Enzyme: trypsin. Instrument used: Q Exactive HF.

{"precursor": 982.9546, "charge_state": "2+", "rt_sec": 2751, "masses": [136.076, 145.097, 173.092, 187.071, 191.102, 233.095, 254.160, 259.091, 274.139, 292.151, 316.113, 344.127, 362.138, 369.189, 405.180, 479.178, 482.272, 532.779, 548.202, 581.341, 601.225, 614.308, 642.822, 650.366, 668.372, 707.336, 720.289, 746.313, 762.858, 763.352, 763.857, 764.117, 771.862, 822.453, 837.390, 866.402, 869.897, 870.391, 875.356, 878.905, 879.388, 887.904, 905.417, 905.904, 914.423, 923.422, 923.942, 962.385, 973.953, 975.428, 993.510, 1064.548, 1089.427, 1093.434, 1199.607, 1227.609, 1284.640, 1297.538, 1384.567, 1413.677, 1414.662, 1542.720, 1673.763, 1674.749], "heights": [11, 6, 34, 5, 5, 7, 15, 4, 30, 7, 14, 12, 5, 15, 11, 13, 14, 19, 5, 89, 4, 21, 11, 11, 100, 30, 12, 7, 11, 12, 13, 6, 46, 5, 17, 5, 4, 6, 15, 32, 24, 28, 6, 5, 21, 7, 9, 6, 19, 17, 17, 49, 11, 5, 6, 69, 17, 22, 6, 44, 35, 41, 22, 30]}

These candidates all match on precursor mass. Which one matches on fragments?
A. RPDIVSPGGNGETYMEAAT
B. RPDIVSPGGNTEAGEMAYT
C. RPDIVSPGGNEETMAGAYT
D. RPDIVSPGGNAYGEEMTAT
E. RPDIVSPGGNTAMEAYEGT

Chosen: D (RPDIVSPGGNAYGEEMTAT).

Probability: 0.99
Labelled peaks: imm(Y) = 136.08; y2-H2O = 173.09; internal GE = 187.07; y2 = 191.10; internal MT = 233.10; b2 = 254.16; internal EE = 259.09; y3-H2O = 274.14; y3 = 292.15; internal GEE = 316.11; internal EMT-H2O = 344.13; internal EMT = 362.14; b3 = 369.19; y4-H2O = 405.18; internal YGEE = 479.18; b4 = 482.27; b11^2 = 532.78; b5 = 581.34; b12^2 = 614.31; b13^2 = 642.82; b6-H2O = 650.37; b6 = 668.37; b14^2 = 707.34; y7-H2O = 720.29; b15-H2O^2 = 762.86; b15-NH3^2 = 763.35; b15-NH3^2+i = 763.86; b15^2 = 771.86; b8 = 822.45; b16^2 = 837.39; b17-H2O^2 = 878.91; b17-NH3^2 = 879.39; b17^2 = 887.90; b18-H2O^2 = 914.42; b18^2 = 923.42; parent-H2O^2 = 973.95; b10 = 993.51; b11 = 1064.55; b12 = 1227.61; b13 = 1284.64; y13 = 1297.54; y14 = 1384.57; b14 = 1413.68; b15 = 1542.72; b16 = 1673.76